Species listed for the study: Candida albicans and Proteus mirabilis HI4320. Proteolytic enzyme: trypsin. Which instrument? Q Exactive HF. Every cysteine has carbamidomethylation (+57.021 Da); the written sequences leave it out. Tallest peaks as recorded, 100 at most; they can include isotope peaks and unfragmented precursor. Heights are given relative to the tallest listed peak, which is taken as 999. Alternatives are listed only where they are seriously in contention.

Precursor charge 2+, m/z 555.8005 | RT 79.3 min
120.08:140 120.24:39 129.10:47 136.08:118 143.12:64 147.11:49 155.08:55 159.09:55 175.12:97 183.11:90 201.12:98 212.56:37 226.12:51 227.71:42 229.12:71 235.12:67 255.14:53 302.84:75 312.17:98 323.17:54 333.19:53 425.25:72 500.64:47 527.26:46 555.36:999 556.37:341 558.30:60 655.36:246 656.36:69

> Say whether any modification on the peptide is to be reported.
The answer is no.

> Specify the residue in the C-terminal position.
K, lysine.

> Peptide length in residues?
Number of residues: 9.

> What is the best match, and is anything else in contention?
LDLNPPQWK
How sure: firm, 99%

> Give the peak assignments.
129.10 [y1-H2O]; 147.11 [y1]; 159.09 [W immonium]; 201.12 [a2]; 229.12 [b2]; 323.17 [internal-PPQ]; 333.19 [y2]; 558.30 [y4]; 655.36 [y5]; 656.36 [y5 M+1]

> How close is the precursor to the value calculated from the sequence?
Taking 555.8007 as the calculated m/z, the error equals -0.4 ppm.

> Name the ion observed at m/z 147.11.
The ion y1 accounts for m/z 147.11: the last residue (K), charge 1+.

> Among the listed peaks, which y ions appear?
y1, y2, y4 and y5.

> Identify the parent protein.
Type II toxin-antitoxin system HipA family toxin (PMI0054, B4ETZ2, Proteus mirabilis), residues 223 to 231.